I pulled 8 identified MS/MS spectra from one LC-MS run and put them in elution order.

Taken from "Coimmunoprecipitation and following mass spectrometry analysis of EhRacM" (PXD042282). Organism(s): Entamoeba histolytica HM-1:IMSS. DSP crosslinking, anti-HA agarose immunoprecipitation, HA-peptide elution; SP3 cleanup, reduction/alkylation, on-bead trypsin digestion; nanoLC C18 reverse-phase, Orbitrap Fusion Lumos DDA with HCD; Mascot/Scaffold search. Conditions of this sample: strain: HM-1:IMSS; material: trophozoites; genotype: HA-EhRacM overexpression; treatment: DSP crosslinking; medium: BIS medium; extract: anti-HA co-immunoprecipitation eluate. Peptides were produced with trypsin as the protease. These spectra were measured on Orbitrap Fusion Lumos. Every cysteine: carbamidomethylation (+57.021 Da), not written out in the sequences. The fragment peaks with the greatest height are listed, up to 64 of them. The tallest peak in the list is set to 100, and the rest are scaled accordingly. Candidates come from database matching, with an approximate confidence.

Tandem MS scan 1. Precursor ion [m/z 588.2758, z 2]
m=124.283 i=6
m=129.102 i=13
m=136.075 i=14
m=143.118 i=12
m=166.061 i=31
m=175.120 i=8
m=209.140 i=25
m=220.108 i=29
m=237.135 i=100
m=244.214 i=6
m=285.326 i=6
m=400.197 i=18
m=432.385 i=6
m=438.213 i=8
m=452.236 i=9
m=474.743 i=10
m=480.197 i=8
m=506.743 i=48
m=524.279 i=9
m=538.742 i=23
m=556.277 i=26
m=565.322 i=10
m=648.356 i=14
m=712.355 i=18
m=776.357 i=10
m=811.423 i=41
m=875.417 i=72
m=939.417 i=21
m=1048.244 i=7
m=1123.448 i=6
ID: VHYM[Oxidation]LGHM[Oxidation]R
Chance of being right: 0.99
Modifications: oxidation on M4 and oxidation on M8; Error: -0.4 ppm; Matched intensity: 65%; Bonds covered: 4 of 8
What each peak is: 136.075 (immonium Y), 175.120 (y1), 209.140 (a2), 237.135 (b2), 400.197 (b3), 452.236 (y4-CH4SO), 506.743 (y8-CH4SO 2+), 538.742 (y8 2+), 556.277 (precursor-CH4SO 2+), 565.322 (y5-CH4SO), 712.355 (y6-CH4SO), 776.357 (y6), 875.417 (y7-CH4SO), 939.417 (y7)

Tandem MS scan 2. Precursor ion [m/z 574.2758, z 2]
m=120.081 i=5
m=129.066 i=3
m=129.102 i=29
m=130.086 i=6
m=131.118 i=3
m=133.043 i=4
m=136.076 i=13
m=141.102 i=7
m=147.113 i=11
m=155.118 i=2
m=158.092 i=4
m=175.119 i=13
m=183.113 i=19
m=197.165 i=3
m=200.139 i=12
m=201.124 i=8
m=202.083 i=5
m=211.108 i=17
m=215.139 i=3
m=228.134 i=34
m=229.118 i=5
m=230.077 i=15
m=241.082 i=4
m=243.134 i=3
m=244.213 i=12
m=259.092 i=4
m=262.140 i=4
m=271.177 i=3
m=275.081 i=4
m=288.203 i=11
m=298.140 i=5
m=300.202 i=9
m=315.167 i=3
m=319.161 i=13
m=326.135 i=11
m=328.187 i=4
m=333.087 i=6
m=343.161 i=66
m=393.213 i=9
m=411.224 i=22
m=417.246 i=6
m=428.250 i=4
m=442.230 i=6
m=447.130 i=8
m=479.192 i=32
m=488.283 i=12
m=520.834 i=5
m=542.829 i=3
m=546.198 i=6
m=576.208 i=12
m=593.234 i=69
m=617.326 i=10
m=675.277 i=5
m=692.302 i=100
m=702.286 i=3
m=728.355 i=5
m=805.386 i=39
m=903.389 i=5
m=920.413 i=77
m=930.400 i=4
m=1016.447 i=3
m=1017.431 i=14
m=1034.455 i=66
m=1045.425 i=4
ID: INDIVNCGDK
Chance of being right: 0.99
Modifications: only the fixed ones; Error: +2.7 ppm; Matched intensity: 76%; Bonds covered: 9 of 9
What each peak is: 129.102 (y1-H2O), 130.086 (y1-NH3), 133.043 (immonium C(cam)), 147.113 (y1), 200.139 (a2), 201.124 (internal-DI-CO), 202.083 (internal-ND-CO), 211.108 (b2-NH3), 228.134 (b2), 229.118 (internal-DI), 230.077 (internal-ND), 262.140 (y2), 275.081 (internal-NC), 315.167 (a3), 319.161 (y3), 326.135 (b3-NH3), 328.187 (internal-DIV), 333.087 (internal-CGD), 343.161 (b3), 442.230 (internal-NDIV), 447.130 (internal-NCGD), 479.192 (y4), 576.208 (y5-NH3), 593.234 (y5), 675.277 (y6-NH3), 692.302 (y6), 805.386 (y7), 903.389 (y8-NH3), 920.413 (y8), 1016.447 (y9-H2O), 1017.431 (y9-NH3), 1034.455 (y9)

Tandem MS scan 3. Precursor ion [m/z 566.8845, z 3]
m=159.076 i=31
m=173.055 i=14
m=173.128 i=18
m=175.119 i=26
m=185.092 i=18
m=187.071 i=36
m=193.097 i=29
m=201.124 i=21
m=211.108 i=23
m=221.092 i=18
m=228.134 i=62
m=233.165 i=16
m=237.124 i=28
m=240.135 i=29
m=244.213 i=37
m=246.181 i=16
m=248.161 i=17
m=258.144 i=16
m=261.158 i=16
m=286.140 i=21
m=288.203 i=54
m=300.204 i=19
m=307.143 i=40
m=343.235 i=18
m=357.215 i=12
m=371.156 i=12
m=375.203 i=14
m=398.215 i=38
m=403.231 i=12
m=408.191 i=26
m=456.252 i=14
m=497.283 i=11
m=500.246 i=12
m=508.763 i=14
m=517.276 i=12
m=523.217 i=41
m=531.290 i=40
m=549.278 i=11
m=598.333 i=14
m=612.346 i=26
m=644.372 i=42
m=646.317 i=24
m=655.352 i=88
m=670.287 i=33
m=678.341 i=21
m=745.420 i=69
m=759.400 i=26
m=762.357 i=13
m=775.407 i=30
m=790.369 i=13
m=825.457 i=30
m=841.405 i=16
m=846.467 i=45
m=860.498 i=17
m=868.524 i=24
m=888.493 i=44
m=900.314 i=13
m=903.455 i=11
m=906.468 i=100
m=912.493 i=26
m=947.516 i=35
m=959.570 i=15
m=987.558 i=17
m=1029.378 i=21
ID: DGSCHIDDEFDCTK
Chance of being right: 0.90
Modifications: only the fixed ones; Error: +1.1 ppm; Matched intensity: 9%; Bonds covered: 6 of 13
What each peak is: 173.055 (b2), 248.161 (y2), 408.191 (y3), 523.217 (y4), 670.287 (y5), 900.314 (b8)
Likely also present: GETTTIQDLR/2 at m/z 567.29, with 175.119 (y1), 187.071 (b2), 288.203 (y2), 403.231 (y3), 531.290 (y4), 644.372 (y5), 745.420 (y6), 846.467 (y7), 947.516 (y8)

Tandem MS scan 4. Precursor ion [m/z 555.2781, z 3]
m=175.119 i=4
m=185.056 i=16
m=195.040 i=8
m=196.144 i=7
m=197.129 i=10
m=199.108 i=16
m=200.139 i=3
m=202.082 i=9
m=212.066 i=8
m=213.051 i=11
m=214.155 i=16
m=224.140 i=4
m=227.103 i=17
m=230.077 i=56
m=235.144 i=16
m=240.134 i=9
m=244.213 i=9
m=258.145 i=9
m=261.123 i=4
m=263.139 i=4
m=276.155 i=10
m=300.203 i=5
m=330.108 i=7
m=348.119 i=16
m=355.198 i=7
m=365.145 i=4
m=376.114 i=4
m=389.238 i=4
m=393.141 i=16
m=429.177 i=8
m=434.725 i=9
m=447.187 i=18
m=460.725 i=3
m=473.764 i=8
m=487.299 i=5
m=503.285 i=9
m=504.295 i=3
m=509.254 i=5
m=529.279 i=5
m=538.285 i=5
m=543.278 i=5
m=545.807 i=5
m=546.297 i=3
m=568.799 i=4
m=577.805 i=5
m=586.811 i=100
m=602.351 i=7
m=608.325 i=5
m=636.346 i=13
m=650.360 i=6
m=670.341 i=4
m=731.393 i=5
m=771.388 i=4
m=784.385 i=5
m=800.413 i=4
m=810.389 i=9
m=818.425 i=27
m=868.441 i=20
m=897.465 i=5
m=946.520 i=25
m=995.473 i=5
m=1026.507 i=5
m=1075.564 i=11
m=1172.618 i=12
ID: DNYVPEKSEVNIEK
Chance of being right: 0.99
Modifications: none; Error: +1.4 ppm; Matched intensity: 65%; Bonds covered: 11 of 13
What each peak is: 197.129 (internal-VP), 199.108 (internal-PE-CO), 202.082 (a2), 212.066 (b2-H2O), 213.051 (b2-NH3), 227.103 (internal-PE), 230.077 (b2), 235.144 (internal-YV-CO), 258.145 (y2-H2O), 263.139 (internal-YV), 276.155 (y2), 355.198 (internal-PEK), 365.145 (a3), 376.114 (b3-NH3), 389.238 (y3), 393.141 (b3), 473.764 (y8 2+), 503.285 (y4), 529.279 (y9-H2O 2+), 538.285 (y9 2+), 577.805 (y10-H2O 2+), 586.811 (y10 2+), 602.351 (y5), 636.346 (y11 2+), 670.341 (internal-PEKSEV), 731.393 (y6), 800.413 (y7-H2O), 818.425 (y7), 946.520 (y8), 1075.564 (y9), 1172.618 (y10)

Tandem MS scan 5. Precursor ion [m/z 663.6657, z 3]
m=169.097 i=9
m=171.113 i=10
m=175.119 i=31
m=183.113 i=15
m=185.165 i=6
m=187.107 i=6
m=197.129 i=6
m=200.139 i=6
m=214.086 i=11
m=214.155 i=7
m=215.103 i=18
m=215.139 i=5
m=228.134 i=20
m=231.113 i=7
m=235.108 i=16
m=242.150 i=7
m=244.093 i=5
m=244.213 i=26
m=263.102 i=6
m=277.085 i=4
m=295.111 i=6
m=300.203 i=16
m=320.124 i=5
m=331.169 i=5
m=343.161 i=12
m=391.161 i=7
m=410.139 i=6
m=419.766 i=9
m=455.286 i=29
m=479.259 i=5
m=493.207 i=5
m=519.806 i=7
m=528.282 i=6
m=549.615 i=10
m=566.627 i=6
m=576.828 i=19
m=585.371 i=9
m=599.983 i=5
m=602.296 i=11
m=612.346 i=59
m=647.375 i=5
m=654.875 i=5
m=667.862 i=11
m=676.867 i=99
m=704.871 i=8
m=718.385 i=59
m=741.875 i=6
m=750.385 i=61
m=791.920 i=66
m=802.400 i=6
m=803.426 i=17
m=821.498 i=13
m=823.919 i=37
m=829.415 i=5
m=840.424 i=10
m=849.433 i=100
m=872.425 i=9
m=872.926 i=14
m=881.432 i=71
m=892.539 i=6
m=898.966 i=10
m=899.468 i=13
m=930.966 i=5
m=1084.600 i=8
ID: GAVDFM[Oxidation]EANEAPRPVTIR
Chance of being right: 0.99
Modifications: oxidation on M6; Error: -1.7 ppm; Matched intensity: 80%; Bonds covered: 12 of 17
What each peak is: 169.097 (internal-AP), 171.113 (internal-AV), 175.119 (y1), 187.107 (internal-VD-CO), 197.129 (internal-PV), 200.139 (a3), 215.103 (internal-VD), 215.139 (internal-TI), 228.134 (b3), 235.108 (internal-DF-CO), 244.093 (internal-NE), 263.102 (internal-DF), 277.085 (internal-M[Oxidation]E), 295.111 (internal-FM[Oxidation]), 343.161 (b4), 410.139 (internal-DFM[Oxidation]), 419.766 (y7 2+), 455.286 (y8 2+), 519.806 (y9 2+), 576.828 (y10 2+), 585.371 (y5), 612.346 (y11 2+), 667.862 (y12-H2O 2+), 676.867 (y12 2+), 718.385 (y13-CH4SO 2+), 741.875 (y13-NH3 2+), 750.385 (y13 2+), 791.920 (y14-CH4SO 2+), 821.498 (y7-NH3), 823.919 (y14 2+), 849.433 (y15-CH4SO 2+), 872.425 (y15-H2O 2+), 872.926 (y15-NH3 2+), 881.432 (y15 2+), 892.539 (y8-NH3), 898.966 (y16-CH4SO 2+), 899.468 (y16-CH4SO 2+ isotope), 930.966 (y16 2+)

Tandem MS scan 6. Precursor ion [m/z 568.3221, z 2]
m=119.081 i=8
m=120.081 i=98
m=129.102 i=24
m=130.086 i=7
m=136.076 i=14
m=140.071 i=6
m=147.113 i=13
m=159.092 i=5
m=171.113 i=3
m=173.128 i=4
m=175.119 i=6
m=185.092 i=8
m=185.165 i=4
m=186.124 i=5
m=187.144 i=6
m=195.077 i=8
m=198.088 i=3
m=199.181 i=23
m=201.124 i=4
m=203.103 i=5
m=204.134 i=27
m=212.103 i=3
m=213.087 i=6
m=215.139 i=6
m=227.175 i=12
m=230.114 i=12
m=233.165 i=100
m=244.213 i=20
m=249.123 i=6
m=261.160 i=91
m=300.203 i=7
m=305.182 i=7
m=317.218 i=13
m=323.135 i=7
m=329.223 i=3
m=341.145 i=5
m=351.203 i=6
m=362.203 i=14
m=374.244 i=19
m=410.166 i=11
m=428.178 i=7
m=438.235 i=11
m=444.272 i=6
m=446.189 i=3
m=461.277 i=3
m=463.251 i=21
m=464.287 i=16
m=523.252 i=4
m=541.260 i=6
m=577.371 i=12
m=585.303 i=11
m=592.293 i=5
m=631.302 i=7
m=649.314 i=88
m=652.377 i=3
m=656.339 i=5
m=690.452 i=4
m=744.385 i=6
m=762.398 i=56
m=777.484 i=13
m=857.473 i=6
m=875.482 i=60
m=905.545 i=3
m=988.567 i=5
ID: FLLIGETGTGK
Chance of being right: 0.99
Modifications: none; Error: +1.0 ppm; Matched intensity: 70%; Bonds covered: 10 of 10
What each peak is: 120.081 (immonium F), 129.102 (y1-H2O), 130.086 (y1-NH3), 147.113 (y1), 171.113 (internal-IG), 186.124 (y2-H2O), 199.181 (internal-LL-CO), 204.134 (y2), 227.175 (internal-LL), 233.165 (a2), 261.160 (b2), 305.182 (y3), 362.203 (y4), 374.244 (b3), 463.251 (y5), 592.293 (y6), 631.302 (y7-H2O), 649.314 (y7), 744.385 (y8-H2O), 762.398 (y8), 857.473 (y9-H2O), 875.482 (y9), 988.567 (y10)

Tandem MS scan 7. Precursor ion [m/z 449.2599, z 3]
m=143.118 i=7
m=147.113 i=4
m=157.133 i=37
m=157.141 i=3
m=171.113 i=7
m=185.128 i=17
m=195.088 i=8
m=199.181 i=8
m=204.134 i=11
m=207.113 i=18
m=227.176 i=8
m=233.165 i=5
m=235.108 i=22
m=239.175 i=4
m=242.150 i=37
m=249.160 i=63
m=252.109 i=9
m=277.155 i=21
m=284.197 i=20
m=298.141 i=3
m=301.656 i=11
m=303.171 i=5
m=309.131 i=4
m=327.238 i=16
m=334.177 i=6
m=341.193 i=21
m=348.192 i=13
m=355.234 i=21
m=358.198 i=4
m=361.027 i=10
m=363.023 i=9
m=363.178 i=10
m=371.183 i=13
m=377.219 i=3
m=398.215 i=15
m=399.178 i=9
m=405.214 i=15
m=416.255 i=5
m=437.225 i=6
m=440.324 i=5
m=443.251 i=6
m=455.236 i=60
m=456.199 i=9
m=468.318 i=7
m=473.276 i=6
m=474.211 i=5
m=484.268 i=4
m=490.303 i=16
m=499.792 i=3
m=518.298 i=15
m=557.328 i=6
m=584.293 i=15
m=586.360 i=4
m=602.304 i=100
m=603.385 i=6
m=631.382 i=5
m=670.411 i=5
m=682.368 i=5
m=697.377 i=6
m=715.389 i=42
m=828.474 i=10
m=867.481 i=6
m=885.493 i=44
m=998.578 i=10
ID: LYALGLIFGGHGK
Chance of being right: 0.99
Modifications: none; Error: +1.8 ppm; Matched intensity: 80%; Bonds covered: 11 of 12
What each peak is: 143.118 (internal-LG-CO), 147.113 (y1), 157.133 (internal-AL-CO), 171.113 (internal-LG), 185.128 (internal-AL), 195.088 (internal-GH), 199.181 (internal-LI-CO), 204.134 (y2), 207.113 (internal-YA-CO), 227.176 (internal-LI), 235.108 (internal-YA), 242.150 (internal-ALG), 249.160 (a2), 252.109 (internal-GGH), 277.155 (b2), 284.197 (internal-LGL), 301.656 (y6 2+), 309.131 (internal-GGHG), 341.193 (y3), 348.192 (b3), 355.234 (internal-ALGL), 358.198 (y7 2+), 398.215 (y4), 399.178 (internal-FGGH), 405.214 (internal-YALG), 443.251 (y9 2+), 455.236 (y5), 490.303 (a5), 499.792 (y10 2+), 518.298 (b5), 602.304 (y6), 603.385 (a6), 631.382 (b6), 715.389 (y7), 828.474 (y8), 885.493 (y9), 998.578 (y10)

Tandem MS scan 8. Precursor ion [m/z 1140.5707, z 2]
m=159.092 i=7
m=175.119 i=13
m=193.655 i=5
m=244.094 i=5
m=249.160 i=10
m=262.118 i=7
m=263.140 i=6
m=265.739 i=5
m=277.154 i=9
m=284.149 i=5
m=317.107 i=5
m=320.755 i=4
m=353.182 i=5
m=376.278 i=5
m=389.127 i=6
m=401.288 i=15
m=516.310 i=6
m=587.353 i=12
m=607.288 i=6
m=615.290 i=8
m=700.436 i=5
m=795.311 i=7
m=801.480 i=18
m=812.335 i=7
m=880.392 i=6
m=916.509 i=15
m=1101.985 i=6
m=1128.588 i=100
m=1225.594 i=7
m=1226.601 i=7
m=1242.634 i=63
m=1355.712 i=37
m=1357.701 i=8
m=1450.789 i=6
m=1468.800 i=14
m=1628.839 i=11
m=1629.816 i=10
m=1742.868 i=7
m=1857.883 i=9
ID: LYFNNCLLNPDDTIADLIR
Chance of being right: 0.99
Modifications: only the fixed ones; Error: +0.5 ppm; Matched intensity: 77%; Bonds covered: 14 of 18
What each peak is: 175.119 (y1), 249.160 (a2), 262.118 (internal-FN), 277.154 (b2), 401.288 (y3), 516.310 (y4), 587.353 (y5), 700.436 (y6), 795.311 (b6-NH3), 801.480 (y7), 812.335 (b6), 916.509 (y8), 1128.588 (y10), 1225.594 (y11-NH3), 1226.601 (y11-NH3 isotope), 1242.634 (y11), 1355.712 (y12), 1450.789 (y13-H2O), 1468.800 (y13), 1628.839 (y14), 1742.868 (y15)